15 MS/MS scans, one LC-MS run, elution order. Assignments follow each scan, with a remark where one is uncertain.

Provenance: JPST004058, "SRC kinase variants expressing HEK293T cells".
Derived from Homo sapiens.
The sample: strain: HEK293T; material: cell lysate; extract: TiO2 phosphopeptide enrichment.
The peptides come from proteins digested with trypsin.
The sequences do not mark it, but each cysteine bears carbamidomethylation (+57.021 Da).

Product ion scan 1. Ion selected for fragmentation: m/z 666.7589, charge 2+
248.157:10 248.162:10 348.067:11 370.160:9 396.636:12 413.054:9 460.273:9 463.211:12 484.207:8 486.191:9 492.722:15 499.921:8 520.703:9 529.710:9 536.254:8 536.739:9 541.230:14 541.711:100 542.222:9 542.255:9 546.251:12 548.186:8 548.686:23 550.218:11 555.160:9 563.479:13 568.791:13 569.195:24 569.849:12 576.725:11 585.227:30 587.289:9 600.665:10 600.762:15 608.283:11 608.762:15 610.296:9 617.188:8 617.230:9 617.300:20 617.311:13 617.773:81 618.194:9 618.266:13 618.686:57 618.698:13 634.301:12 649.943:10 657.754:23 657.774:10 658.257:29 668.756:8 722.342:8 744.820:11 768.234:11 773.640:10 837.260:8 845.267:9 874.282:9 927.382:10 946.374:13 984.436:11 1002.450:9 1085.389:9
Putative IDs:
  YSHS(ph)GSSSPDTK (prob. 0.85)
  something unlisted (prob. 0.15)
Error: +0.1 ppm
Taxon: Homo sapiens
Stretches of unproven order: H3-S4, G5-S6, S7-D10, T11-K12
Peak identities: 541.711 = y10^2+; 617.773 = parent-H3PO4^2+; 585.227 = y11^2+; 658.257 = parent-H2O^2+ iso1; 657.754 = parent-H2O^2+; 492.722 = y10-H3PO4^2+; 634.301 = y6; 984.436 = y10-H3PO4; 768.234 = b7-H2O; 248.162 = y2; 555.160 = b4

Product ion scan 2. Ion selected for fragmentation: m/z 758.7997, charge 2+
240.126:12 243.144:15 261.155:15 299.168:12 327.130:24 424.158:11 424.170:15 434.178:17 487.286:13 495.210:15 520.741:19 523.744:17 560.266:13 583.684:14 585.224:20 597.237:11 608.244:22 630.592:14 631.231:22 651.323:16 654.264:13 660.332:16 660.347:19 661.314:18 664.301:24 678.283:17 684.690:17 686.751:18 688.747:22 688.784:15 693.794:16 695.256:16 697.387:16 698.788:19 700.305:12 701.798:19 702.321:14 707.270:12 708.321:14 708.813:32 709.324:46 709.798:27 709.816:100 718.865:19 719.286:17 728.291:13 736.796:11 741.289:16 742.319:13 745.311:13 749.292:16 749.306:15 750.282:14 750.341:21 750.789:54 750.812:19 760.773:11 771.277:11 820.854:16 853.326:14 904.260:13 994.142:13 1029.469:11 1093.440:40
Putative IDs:
  KQS(ph)PGSGGCDMANK (prob. 0.60)
  something unlisted (prob. 0.40)
Peak identities: 709.816 = parent-H3PO4^2+; 1093.440 = y11; 243.144 = y2-H2O; 261.155 = y2; 750.282 = parent-NH3^2+; 424.158 = b3

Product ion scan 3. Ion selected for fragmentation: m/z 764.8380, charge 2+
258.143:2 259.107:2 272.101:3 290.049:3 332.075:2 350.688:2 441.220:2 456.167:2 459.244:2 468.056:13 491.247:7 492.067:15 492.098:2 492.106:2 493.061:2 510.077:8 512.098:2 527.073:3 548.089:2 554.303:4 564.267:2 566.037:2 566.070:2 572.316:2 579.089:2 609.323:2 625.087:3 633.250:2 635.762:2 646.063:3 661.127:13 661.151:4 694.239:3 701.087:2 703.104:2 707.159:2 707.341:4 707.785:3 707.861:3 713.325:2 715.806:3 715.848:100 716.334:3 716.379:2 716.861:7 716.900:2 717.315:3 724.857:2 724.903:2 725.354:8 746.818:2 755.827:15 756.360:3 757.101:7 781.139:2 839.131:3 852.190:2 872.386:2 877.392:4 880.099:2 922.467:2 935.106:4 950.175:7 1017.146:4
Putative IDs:
  RSQS(ph)IEQESQEK (prob. 0.60)
  RS(ph)QSIEQESQEK (prob. 0.25)
Taxon: Homo sapiens
Peak identities (best match): 715.848 = parent-H3PO4^2+; 755.827 = parent-H2O^2+; 491.247 = y4; 877.392 = y7; 554.303 = b5-H3PO4; 441.220 = b4-H3PO4; 258.143 = y2-H2O

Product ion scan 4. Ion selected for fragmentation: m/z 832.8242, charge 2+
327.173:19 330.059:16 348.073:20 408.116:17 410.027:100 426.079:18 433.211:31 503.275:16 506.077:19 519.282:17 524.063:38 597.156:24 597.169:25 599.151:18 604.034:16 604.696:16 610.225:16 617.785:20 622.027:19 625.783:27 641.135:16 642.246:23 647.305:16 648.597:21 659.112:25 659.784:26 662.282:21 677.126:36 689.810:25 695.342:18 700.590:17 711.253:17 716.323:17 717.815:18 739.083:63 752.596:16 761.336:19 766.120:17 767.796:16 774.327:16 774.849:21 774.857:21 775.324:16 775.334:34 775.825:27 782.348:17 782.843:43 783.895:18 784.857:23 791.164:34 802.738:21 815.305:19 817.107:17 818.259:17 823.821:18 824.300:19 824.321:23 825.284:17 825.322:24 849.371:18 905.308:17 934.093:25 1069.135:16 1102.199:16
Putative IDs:
  SSGISSQNSS(ph)TSDGDR (prob. 0.20)
  SSGISSQNSSTS(ph)DGDR (prob. 0.15)
  SSGISSQNS(ph)STSDGDR (prob. 0.15)
  SSGISSQNSST(ph)SDGDR (prob. 0.05)
  something unlisted (prob. 0.45)
Peak identities (best match): 824.321 = parent-H2O^2+ iso1; 824.300 = parent-NH3^2+; 327.173 = b4-H2O; 761.336 = b8; 823.821 = parent-H2O^2+; 647.305 = b7

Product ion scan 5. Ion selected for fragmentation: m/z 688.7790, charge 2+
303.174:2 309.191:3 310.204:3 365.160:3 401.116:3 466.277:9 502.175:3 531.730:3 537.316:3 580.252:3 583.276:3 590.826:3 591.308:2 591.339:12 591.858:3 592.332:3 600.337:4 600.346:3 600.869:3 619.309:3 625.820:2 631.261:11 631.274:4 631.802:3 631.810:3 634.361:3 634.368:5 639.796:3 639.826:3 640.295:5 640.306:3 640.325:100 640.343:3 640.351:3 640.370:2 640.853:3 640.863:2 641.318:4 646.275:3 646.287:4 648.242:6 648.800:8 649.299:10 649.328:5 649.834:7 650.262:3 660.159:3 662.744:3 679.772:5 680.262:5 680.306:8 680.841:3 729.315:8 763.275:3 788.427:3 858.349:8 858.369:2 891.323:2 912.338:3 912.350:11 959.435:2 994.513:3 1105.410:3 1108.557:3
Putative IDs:
  DRDVQDETY(ph)R (prob. 0.95)
Error: +2.1 ppm
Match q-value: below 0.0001
Taxon: Homo sapiens
Stretches of unproven order: D3-V4, T8-R10
Peak identities: 631.261 = y9^2+; 729.315 = b6; 858.349 = b7; 648.242 = y4; 679.772 = parent-H2O^2+; 680.262 = parent-NH3^2+; 502.175 = y3-NH3; 365.160 = b6^2+; 401.116 = y2-NH3; 639.796 = parent-H3PO4^2+; 1105.410 = y8; 763.275 = y5; 891.323 = y6

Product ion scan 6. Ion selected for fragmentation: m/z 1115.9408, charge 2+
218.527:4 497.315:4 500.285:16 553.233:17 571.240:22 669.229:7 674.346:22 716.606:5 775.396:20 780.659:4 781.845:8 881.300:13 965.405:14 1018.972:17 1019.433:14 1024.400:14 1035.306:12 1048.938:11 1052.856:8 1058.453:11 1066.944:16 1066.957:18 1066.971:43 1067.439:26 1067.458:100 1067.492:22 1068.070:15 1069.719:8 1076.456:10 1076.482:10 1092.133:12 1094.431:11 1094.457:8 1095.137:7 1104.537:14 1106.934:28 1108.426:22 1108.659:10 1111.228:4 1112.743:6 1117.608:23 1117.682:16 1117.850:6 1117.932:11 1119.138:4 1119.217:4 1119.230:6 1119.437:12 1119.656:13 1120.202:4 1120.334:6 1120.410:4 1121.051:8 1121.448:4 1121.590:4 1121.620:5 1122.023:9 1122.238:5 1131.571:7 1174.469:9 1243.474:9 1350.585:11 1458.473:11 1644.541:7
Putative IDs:
  GQSQTS(ph)PDHRS(ph)DTSSPEVR (prob. 0.70)
  GQS(ph)QTSPDHRS(ph)DTSSPEVR (prob. 0.15)
  something unlisted (prob. 0.15)
Taxon: Homo sapiens
Peak identities (best match): 1106.934 = parent-H2O^2+; 571.240 = b6-H3PO4; 674.346 = y6; 775.396 = y7; 1066.957 = parent-H3PO4^2+; 500.285 = y4; 881.300 = b8; 1350.585 = y11; 1076.482 = b10-H3PO4; 1243.474 = b11-H3PO4; 1174.469 = b10; 781.845 = y13^2+; 669.229 = b6

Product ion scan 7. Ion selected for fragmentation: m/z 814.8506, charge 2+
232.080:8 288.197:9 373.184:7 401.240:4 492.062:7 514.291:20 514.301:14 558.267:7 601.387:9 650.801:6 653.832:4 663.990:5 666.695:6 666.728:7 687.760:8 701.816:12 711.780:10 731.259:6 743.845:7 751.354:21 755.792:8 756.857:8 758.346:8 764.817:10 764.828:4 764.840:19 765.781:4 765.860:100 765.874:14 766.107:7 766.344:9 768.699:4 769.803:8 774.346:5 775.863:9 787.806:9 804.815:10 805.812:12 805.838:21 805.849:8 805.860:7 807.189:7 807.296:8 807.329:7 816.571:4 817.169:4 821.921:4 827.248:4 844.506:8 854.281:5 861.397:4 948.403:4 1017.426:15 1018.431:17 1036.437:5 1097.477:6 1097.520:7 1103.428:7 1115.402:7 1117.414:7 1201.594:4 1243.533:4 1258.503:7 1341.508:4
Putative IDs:
  RTDANESSSS(ph)PEIR (prob. 0.85)
  something unlisted (prob. 0.15)
Error: +1.7 ppm
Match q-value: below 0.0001
Taxon: Homo sapiens
Stretches of unproven order: R1-D3, A4-N5, E6-S7, P11-E12, I13-R14
Peak identities: 765.860 = parent-H3PO4^2+; 1018.431 = b10-H3PO4 iso1; 1017.426 = b10-H3PO4; 514.301 = y4; 805.849 = parent-H2O^2+; 1115.402 = b10; 373.184 = b3; 558.267 = b5; 774.346 = b7; 1243.533 = b12-H3PO4; 948.403 = b9; 1341.508 = b12

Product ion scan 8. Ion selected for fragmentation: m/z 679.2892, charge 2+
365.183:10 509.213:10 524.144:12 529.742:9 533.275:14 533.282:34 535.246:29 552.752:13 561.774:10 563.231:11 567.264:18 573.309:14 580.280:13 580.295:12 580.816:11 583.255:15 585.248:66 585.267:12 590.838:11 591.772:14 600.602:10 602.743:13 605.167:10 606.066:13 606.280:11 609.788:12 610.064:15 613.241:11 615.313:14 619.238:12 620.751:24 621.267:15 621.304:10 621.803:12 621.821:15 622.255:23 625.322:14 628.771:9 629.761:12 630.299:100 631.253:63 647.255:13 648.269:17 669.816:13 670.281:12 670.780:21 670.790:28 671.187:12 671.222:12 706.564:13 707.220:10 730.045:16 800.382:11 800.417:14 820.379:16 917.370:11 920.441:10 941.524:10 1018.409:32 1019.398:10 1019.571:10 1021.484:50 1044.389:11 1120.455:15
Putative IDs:
  TSPLNS(ph)SGSSQGR (prob. 0.25)
  TSPLNSS(ph)GSSQGR (prob. 0.15)
  TSPLNSSGS(ph)SQGR (prob. 0.10)
  TSPLNSSGSS(ph)QGR (prob. 0.05)
  something unlisted (prob. 0.45)
Peak identities (best match): 630.299 = parent-H3PO4^2+; 585.248 = y11^2+; 670.780 = parent-NH3^2+; 670.281 = parent-H2O^2+; 628.771 = y12^2+

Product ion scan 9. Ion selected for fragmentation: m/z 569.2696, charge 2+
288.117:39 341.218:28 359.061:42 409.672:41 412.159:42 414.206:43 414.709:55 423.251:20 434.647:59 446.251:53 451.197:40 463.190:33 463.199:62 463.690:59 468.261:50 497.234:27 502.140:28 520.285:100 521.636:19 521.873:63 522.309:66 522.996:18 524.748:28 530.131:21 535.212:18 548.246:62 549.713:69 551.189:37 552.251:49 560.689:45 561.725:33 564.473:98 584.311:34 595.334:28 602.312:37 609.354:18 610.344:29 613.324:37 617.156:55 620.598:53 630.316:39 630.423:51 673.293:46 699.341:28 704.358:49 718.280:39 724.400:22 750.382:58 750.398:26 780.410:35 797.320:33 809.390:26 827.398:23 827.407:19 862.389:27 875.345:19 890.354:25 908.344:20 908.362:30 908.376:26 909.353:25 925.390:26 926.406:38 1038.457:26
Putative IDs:
  VIQS(ph)PAADTR (prob. 0.90)
Error: +1.7 ppm
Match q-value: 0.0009
Taxon: Homo sapiens
Stretches of unproven order: P5-R10
Peak identities: 520.285 = parent-H3PO4^2+; 414.206 = y8-H3PO4^2+; 630.316 = y6; 463.190 = y8^2+; 797.320 = y7; 341.218 = b3; 699.341 = y7-H3PO4; 1038.457 = y9; 925.390 = y8; 827.398 = y8-H3PO4; 908.344 = y8-NH3

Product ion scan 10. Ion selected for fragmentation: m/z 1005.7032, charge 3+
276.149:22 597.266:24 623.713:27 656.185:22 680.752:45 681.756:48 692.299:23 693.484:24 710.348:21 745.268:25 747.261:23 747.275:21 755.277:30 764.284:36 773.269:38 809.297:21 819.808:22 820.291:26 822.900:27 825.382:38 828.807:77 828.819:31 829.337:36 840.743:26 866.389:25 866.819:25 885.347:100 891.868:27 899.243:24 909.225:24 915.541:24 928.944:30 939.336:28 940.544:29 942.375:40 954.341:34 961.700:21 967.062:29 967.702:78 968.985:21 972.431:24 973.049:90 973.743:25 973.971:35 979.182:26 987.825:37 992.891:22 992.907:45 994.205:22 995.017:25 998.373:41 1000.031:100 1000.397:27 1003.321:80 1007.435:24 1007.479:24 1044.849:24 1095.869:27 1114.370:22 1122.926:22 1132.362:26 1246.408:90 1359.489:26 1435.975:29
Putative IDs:
  HSTSPSLDSEY(ph)NEELNEDDSQS(ph)DEK (prob. 0.55)
  HSTSPSLDSEY(ph)NEELNEDDS(ph)QSDEK (prob. 0.35)
Taxon: Homo sapiens
Peak identities (best match): 885.347 = b15^2+; 1000.031 = parent-NH3^3+; 973.049 = parent-H3PO4^3+; 1246.408 = y10; 1003.321 = y8; 828.807 = b14^2+; 998.373 = b17-NH3^2+; 942.375 = b16^2+; 773.269 = y6; 825.382 = b8; 987.825 = y15^2+; 764.284 = b13^2+; 755.277 = b13-H2O^2+; 1095.869 = y17^2+; 623.713 = y10^2+; 820.291 = b14-NH3^2+; 1132.362 = y9; 1359.489 = y11; 597.266 = b6; 819.808 = b14-H2O^2+; 1114.370 = y9-H2O; 809.297 = y13^2+; 710.348 = b7

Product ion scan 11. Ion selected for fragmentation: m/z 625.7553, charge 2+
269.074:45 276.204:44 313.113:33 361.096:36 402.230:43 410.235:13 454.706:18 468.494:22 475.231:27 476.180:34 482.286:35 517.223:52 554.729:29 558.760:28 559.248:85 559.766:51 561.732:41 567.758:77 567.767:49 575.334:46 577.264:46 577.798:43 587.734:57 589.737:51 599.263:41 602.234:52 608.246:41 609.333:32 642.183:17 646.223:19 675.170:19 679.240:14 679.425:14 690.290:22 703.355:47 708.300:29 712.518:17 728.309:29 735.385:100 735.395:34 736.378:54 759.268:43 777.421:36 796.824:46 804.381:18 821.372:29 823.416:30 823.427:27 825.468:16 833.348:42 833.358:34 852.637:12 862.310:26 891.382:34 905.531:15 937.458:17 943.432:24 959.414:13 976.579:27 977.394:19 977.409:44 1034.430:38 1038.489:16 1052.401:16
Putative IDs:
  ESGGSGS(ph)SLFSR (prob. 0.80)
  ESGGSGSS(ph)LFSR (prob. 0.05)
  something unlisted (prob. 0.15)
Taxon: Homo sapiens
Peak identities (best match): 735.385 = y7-H3PO4; 977.409 = y9; 1034.430 = y10; 891.382 = b10-H3PO4; 833.358 = y7; 313.113 = b4-H2O; 609.333 = y5; 642.183 = b7; 959.414 = y9-H2O

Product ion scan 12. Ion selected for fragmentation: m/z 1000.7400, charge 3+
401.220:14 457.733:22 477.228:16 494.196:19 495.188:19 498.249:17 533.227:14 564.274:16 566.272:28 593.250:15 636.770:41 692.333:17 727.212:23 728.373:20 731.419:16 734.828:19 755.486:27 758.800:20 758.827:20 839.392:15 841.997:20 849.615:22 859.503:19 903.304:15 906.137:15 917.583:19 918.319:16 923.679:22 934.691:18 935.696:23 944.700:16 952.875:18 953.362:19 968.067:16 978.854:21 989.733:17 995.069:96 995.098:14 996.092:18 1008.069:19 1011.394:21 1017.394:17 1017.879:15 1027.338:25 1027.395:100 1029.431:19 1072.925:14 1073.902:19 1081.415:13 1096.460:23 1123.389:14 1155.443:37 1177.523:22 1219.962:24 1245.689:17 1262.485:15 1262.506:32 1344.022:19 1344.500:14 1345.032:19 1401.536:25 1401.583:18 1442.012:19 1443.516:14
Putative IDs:
  VVDYSQFQESDDADEDY(ph)GRDSGPPTK (prob. 0.90)
Error: -0.0 ppm
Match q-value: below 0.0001
Taxon: Homo sapiens
Stretches of unproven order: S10-A13, D16-Y17, G18-K26
Peak identities: 995.069 = parent-NH3^3+; 636.770 = y11^2+; 1401.536 = y24^2+; 457.733 = y9^2+; 758.800 = y13^2+; 1344.022 = y23^2+; 934.691 = y24^3+; 952.875 = y17^2+; 1401.583 = y12; 1017.394 = y18^2+; 692.333 = b6; 477.228 = b4; 968.067 = parent-H3PO4^3+; 564.274 = b5; 1262.485 = y22^2+; 839.392 = b7; 1081.415 = y19^2+

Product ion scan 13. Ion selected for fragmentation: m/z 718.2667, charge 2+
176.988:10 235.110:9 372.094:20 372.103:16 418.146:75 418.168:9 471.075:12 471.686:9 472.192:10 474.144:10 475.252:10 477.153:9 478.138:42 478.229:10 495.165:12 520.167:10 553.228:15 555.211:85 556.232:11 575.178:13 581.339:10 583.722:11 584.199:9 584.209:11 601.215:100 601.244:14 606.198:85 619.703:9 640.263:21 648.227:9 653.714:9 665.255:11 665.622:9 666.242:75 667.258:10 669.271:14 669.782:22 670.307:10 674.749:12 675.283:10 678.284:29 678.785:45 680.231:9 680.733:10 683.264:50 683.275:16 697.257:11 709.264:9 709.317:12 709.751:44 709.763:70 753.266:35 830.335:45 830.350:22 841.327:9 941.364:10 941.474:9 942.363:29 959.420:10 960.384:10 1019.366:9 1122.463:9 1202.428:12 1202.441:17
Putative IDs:
  SFY(ph)QFQHY(ph)R (prob. 0.99)
Error: +2.0 ppm
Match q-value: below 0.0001
Taxon: Homo sapiens
Stretches of unproven order: Y8-R9
Peak identities: 601.215 = y7^2+; 606.198 = b4; 555.211 = y3; 666.242 = y4-NH3; 418.146 = y2; 683.264 = y4; 830.335 = y5; 709.751 = parent-NH3^2+; 478.138 = b3; 753.266 = b5; 372.094 = internal Y(ph)Q; 669.271 = parent-H3PO4^2+; 674.749 = y8^2+; 665.255 = y4-H2O; 941.364 = y6-NH3; 709.264 = parent-H2O^2+; 235.110 = b2

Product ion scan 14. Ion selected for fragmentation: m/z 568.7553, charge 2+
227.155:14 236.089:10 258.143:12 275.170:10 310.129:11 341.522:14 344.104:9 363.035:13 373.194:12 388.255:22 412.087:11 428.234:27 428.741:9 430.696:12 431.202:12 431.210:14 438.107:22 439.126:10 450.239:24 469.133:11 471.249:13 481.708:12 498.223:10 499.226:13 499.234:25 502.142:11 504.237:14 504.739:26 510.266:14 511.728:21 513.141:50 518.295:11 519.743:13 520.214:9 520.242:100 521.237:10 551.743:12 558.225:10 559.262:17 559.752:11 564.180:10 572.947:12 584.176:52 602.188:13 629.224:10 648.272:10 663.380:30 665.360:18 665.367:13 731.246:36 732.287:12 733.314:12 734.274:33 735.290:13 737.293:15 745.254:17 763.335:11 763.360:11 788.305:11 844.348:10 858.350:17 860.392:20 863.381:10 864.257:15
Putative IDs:
  ETY(ph)GAFLQK (prob. 0.95)
Error: +0.8 ppm
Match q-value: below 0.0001
Taxon: Homo sapiens
Stretches of unproven order: T2-Y3, G4-A5, Q8-K9
Peak identities: 584.176 = b5-H2O; 513.141 = b4-H2O; 731.246 = b6-H2O; 663.380 = y6; 388.255 = y3; 504.237 = y8^2+; 602.188 = b5; 258.143 = y2-NH3; 559.752 = parent-H2O^2+; 518.295 = y4-NH3; 275.170 = y2

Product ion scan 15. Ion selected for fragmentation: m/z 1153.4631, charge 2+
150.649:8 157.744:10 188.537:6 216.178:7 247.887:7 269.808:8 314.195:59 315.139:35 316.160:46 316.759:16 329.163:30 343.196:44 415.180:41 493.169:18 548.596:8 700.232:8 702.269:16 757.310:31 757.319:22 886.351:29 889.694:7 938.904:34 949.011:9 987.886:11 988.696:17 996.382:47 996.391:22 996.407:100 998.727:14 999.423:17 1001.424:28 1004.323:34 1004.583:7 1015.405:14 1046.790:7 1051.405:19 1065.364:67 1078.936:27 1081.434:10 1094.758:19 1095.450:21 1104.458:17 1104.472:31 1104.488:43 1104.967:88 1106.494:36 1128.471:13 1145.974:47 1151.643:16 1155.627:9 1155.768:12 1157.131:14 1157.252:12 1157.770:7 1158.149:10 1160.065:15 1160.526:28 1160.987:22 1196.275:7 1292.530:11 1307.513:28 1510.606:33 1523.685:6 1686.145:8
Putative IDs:
  WQPDTEEEYEDSS(ph)GNVVNK (prob. 0.55)
  WQPDTEEEYEDS(ph)SGNVVNK (prob. 0.30)
Taxon: Homo sapiens
Peak identities (best match): 343.196 = y3-NH3; 315.139 = b2; 1104.472 = parent-H3PO4^2+; 886.351 = b7; 1307.513 = b10; 757.319 = b6; 996.391 = y17^2+; 1051.405 = y18-H2O^2+; 999.423 = y9; 702.269 = y12-NH3^2+; 1015.405 = b8; 1128.471 = y10; 987.886 = y17-NH3^2+